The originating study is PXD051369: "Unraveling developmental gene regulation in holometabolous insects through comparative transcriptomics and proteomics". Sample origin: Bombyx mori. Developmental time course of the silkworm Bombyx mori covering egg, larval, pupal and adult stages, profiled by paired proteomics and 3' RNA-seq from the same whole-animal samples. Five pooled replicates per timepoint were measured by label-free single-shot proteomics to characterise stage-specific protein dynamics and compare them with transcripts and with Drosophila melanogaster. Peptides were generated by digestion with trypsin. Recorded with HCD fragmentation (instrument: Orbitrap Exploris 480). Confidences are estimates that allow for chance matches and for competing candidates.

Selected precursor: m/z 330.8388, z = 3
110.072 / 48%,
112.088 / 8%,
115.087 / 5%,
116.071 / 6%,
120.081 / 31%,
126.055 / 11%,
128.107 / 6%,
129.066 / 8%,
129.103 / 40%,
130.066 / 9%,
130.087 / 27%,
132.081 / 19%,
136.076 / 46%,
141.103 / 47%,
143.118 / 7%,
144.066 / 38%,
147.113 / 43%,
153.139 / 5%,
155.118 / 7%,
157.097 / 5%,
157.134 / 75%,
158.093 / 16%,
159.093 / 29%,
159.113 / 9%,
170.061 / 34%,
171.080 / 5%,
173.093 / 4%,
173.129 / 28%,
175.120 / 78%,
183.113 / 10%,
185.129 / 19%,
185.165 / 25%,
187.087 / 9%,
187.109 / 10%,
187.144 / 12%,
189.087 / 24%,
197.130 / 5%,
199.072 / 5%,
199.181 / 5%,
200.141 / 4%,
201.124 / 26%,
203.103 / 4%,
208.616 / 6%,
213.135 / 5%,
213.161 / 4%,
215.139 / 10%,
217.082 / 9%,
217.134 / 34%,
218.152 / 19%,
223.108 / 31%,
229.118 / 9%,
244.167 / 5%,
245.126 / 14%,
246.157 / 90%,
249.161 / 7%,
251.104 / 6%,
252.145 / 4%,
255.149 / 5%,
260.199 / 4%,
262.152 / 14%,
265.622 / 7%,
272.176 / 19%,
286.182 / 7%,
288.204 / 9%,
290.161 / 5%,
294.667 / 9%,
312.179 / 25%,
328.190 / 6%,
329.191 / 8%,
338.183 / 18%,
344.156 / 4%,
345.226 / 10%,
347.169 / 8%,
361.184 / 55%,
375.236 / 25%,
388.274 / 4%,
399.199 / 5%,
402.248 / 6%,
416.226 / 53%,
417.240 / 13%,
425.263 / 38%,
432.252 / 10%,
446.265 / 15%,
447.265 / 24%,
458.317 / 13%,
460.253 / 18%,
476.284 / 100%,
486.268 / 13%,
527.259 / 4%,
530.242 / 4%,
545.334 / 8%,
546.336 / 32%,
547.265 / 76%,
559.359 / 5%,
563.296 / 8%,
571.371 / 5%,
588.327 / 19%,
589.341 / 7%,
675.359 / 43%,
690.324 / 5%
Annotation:
110.072  imm(H)
112.088  imm(R-NH3)
136.076  imm(Y)
158.093  y1-NH3
175.120  y1
189.087  a2
199.072  b2-H2O
213.135  y3++
217.082  b2
294.667  y4++
312.179  y2
338.183  y5++
425.263  y3
588.327  y4
675.359  y5
Likeliest peptide: DTVSYLHR (secure)
Mods: none
Calculated mass: 989.4930 Da
Precursor mass error: +1.5 ppm
Intensity explained: 21%
Bonds covered: 6 of 7
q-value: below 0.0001
Protein's organism: Bombyx mori
Precursor neutral mass: 989.495 Da
Order taken from the database: D1-T2